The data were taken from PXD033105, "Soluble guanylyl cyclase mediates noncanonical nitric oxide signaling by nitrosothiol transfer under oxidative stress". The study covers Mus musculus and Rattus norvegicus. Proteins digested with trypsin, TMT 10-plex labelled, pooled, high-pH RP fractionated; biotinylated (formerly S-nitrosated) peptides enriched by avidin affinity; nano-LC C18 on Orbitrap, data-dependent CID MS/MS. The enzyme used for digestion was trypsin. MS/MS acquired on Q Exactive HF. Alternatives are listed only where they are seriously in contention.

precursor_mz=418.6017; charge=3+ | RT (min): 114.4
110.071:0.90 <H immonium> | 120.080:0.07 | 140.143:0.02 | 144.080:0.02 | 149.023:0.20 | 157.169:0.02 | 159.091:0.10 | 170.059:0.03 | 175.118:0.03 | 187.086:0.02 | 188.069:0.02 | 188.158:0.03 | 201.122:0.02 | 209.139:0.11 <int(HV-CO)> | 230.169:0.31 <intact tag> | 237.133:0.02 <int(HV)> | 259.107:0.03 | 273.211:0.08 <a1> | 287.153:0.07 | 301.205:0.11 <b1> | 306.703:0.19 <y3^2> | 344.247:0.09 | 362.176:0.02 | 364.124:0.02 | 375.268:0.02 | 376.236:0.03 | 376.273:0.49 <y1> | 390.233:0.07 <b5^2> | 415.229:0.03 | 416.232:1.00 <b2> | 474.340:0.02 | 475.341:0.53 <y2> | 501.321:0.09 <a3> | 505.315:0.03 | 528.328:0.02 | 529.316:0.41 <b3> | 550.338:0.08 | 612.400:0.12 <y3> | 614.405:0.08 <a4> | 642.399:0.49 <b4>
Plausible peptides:
#1 (+229.16)-ADLLHVK(+229.16), probability 0.99
Bond coverage: 6 of 6
Observed mass: 1252.783 Da
Order taken from the database: none